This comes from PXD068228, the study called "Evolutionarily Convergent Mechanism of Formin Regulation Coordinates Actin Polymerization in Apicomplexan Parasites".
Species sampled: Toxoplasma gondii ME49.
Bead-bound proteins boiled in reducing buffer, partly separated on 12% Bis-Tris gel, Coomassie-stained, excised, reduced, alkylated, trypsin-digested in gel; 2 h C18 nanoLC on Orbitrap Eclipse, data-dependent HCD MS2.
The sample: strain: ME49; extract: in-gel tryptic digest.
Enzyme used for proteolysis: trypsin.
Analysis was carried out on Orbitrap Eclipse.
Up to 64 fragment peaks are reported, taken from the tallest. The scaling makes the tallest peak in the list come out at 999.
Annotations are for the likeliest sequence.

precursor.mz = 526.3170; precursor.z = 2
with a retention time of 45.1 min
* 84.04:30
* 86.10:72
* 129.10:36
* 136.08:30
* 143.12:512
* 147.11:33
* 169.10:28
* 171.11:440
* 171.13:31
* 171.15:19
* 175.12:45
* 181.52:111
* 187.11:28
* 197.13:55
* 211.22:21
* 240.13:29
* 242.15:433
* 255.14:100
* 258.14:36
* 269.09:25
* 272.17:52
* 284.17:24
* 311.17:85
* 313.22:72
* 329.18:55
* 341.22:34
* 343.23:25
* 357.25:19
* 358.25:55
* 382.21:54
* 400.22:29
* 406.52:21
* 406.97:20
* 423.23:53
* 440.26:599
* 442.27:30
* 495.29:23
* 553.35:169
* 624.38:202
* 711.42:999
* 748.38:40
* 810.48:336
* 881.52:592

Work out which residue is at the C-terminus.
Arginine, R.

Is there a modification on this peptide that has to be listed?
Negative.

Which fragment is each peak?
711.42  y7
440.26  y4
881.52  y9
143.12  a2
171.11  b2
242.15  b3
810.48  y8
624.38  y6
553.35  y5
255.14  y2-NH3
313.22  a4
86.10  imm(L/I)
329.18  int. AVSA
423.23  y4-NH3
272.17  y2
175.12  y1
258.14  int. AVS
341.22  b4
240.13  int. AVS-H2O
187.11  int. VS
169.10  int. PA

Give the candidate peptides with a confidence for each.
1) AVAVSALPAPR [confident]

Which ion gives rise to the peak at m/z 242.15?
The annotation at m/z 242.15 is b3, which stands for the first 3 residues (AVA), charge 1+.

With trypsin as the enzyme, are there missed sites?
Missed cleavages: none.

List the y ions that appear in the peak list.
y1, y2, y4, y5, y6, y7, y8 and y9.

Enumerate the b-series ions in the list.
b2, b3 and b4.